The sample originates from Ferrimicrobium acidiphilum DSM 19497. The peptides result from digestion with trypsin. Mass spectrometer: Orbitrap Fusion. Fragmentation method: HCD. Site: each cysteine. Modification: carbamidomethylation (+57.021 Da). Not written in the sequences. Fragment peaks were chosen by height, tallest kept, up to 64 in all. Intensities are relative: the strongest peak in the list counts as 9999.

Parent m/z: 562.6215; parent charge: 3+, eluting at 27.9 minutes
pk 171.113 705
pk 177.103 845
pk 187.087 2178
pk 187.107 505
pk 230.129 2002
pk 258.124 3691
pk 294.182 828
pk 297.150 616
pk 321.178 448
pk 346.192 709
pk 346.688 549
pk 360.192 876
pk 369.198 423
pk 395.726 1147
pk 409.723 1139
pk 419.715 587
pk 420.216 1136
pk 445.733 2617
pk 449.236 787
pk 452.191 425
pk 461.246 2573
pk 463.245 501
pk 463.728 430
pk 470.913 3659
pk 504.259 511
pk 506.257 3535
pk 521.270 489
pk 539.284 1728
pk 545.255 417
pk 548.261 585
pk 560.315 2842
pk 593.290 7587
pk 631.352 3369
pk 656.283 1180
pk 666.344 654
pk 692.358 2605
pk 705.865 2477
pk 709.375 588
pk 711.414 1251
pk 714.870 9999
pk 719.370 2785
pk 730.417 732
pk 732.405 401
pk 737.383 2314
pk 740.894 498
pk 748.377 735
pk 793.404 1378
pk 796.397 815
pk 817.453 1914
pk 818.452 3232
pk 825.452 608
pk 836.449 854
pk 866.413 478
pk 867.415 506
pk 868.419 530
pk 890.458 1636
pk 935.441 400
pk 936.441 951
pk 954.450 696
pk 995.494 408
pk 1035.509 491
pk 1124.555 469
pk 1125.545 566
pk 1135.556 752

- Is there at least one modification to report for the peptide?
  Negative.

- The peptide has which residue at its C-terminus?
  Lysine, symbol K.

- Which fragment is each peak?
  m/z 187.107: int(VS)
m/z 230.129: a2+
m/z 258.124: b2+
m/z 294.182: int(PPV)
m/z 297.150: y7++
m/z 321.178: y3+
m/z 445.733: y10++
m/z 449.236: y5+
m/z 506.257: y6+
m/z 539.284: int(PPVTGS)
m/z 593.290: y7+
m/z 666.344: y15++
m/z 692.358: y8+
m/z 705.865: y16-H2O++
m/z 714.870: y16++
m/z 793.404: y9+
m/z 796.397: b8+
m/z 890.458: y10+
m/z 1135.556: y13+

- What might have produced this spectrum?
  AWPPVTGSPTVSGGASSK
Est. probability: 0.99
Not ruled out: none in contention
Probable co-eluting peptide: GFANHQPLSVAVNATR [z=3] - y4+ 461.246, y5+ 560.315, y6+ 631.352, y7+ 730.417, y8+ 817.453